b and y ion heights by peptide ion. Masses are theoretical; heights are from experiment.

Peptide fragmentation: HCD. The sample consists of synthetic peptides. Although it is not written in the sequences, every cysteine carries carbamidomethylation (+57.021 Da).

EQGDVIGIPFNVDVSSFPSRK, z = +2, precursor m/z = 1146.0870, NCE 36
147.11, 2 y1
258.11, 7 b2
315.13, 2 b3
430.16, 7 b4
487.30, 12 y4
529.23, 7 b5
634.37, 5 y5
699.33, 5 b7
721.40, 3 y6
740.38, 3 y13 2+
808.43, 12 y7
907.50, 35 y8
1022.53, 12 y9
1121.59, 2 y10
1235.64, 8 y11
1382.71, 3 y12
1479.76, 100 y13
1592.84, 3 y14
1649.86, 19 y15
1762.95, 3 y16

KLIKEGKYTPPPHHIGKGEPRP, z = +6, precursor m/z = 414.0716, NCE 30
116.07, 19 y1
242.19, 8 b2
272.17, 12 y2
330.85, 39 y9 3+
342.20, 8 y6 2+
355.27, 9 b3
369.22, 100 y3
370.71, 11 y7 2+
376.54, 15 y10 3+
386.90, 7 b10 3+
408.89, 31 y11 3+
427.25, 13 y8 2+
441.24, 75 y12 3+
473.59, 38 y13 3+
495.78, 40 y9 2+
507.28, 6 y14 3+
531.32, 8 b9 2+
555.29, 41 y5
564.31, 28 y10 2+
604.33, 8 y16 3+
612.83, 61 y11 2+
661.36, 38 y12 2+
669.43, 7 b6
683.38, 5 y6
709.89, 7 y13 2+
740.40, 36 y7
853.49, 15 y8
990.55, 8 y9

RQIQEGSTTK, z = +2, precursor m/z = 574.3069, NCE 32
147.11, 100 y1
248.16, 89 y2
356.69, 22 b6 2+
493.26, 30 y5
655.35, 37 b5
712.37, 34 b6
799.41, 37 b7
900.45, 41 b8
1001.50, 70 b9

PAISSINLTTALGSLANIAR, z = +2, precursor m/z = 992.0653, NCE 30
169.10, 68 b2
175.12, 13 y1
246.16, 14 y2
282.18, 44 b3
359.24, 5 y3
369.21, 35 b4
456.25, 33 b5
473.28, 16 y4
544.32, 15 y5
569.33, 11 b6
657.40, 11 y6
683.37, 24 b7
744.44, 17 y7
796.46, 27 b8
801.46, 81 y8
897.50, 9 b9
914.54, 53 y9
985.58, 46 y10
998.55, 3 b10
1086.63, 62 y11
1182.67, 5 b12
1187.67, 100 y12
1239.69, 2 b13
1300.76, 40 y13
1414.80, 82 y14
1510.85, 2 b16
1527.89, 20 y15
1614.92, 15 y16
1701.95, 23 y17
1815.03, 3 y18

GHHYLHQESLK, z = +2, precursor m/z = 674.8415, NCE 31
147.11, 19 y1
195.09, 85 b2
260.20, 12 y2
332.15, 28 b3
347.23, 14 y3
476.27, 13 y4
495.21, 20 b4
501.73, 11 b8 2+
545.25, 23 b9 2+
577.80, 100 y9 2+
601.79, 6 b10 2+
604.33, 16 y5
608.29, 14 b5
646.33, 11 y10 2+
741.39, 43 y6
745.35, 10 b6
854.47, 40 y7
1002.45, 10 b8
1017.54, 69 y8
1154.60, 62 y9
1202.57, 5 b10

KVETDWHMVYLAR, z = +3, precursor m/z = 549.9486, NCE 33
175.12, 18 y1
228.17, 6 b2
246.16, 7 y2
357.21, 3 b3
359.24, 10 y3
445.24, 34 y7 2+
448.72, 30 b7 2+
458.26, 2 b4
514.24, 8 b8 2+
522.30, 53 y4
538.28, 35 y8 2+
563.77, 5 b9 2+
573.29, 21 b5
595.79, 6 y9 2+
621.37, 74 y5
645.30, 2 b10 2+
646.32, 20 y10 2+
701.84, 19 b11 2+
710.84, 37 y11 2+
752.41, 100 y6
759.37, 8 b6
760.37, 35 y12 2+
889.47, 31 y7
896.43, 7 b7
1075.55, 6 y8
1190.58, 3 y9
1291.63, 3 y10

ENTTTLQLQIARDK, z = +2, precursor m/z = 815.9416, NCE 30
147.11, 15 y1
244.09, 19 b2
262.14, 5 y2
345.14, 11 b3
418.24, 18 y3
446.19, 3 b4
489.28, 43 y4
542.83, 4 y9 2+
547.24, 6 b5
593.35, 17 y10 2+
602.36, 35 y5
643.88, 29 y11 2+
660.32, 4 b6
694.40, 40 y12 2+
730.42, 61 y6
742.89, 3 b13 2+
751.42, 25 y13 2+
788.38, 5 b7
843.50, 74 y7
971.56, 100 y8
1084.65, 68 y9
1185.69, 60 y10
1286.74, 36 y11
1369.74, 5 b12
1484.77, 5 b13

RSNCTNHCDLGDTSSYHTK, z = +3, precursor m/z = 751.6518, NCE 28
248.16, 13 y2
385.22, 11 y3
435.69, 37 b7 2+
515.70, 35 b8 2+
573.21, 100 b9 2+
629.76, 59 b10 2+
658.27, 32 b11 2+
692.30, 23 y12 2+
715.78, 54 b12 2+
733.30, 27 b6
823.39, 31 y7
934.87, 11 b16 2+
938.42, 9 y8
995.44, 58 y9
1003.40, 12 b17 2+
1108.53, 11 y10
1223.55, 27 y11
1383.58, 10 y12

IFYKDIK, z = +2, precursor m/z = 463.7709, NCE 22
147.11, 8 y1
260.20, 93 y2
261.16, 19 b2
333.69, 1 y5 2+
375.22, 2 y3
407.23, 13 y6 2+
424.22, 2 b3
503.32, 4 y4
552.32, 4 b4
666.38, 54 y5
667.34, 100 b5
780.43, 5 b6
813.45, 27 y6

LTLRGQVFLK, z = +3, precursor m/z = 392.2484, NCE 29
147.11, 57 y1
215.14, 10 b2
260.20, 29 y2
407.27, 15 y3
424.26, 2 y7 2+
480.80, 56 y8 2+
506.33, 1 y4
531.33, 100 y9 2+
669.40, 1 b6
691.41, 5 y6
768.47, 1 b7
847.51, 1 y7
915.54, 23 b8

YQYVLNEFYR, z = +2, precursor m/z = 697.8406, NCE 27
175.12, 5 y1
292.13, 100 b2
338.18, 4 y2
455.19, 28 b3
470.75, 1 y7 2+
485.25, 7 y3
552.28, 1 y8 2+
554.26, 6 b4
614.29, 6 y4
616.31, 2 y9 2+
667.34, 1 b5
728.34, 24 y5
781.39, 1 b6
841.42, 45 y6
910.43, 1 b7
940.49, 34 y7
1057.50, 1 b8
1103.55, 87 y8
1231.61, 1 y9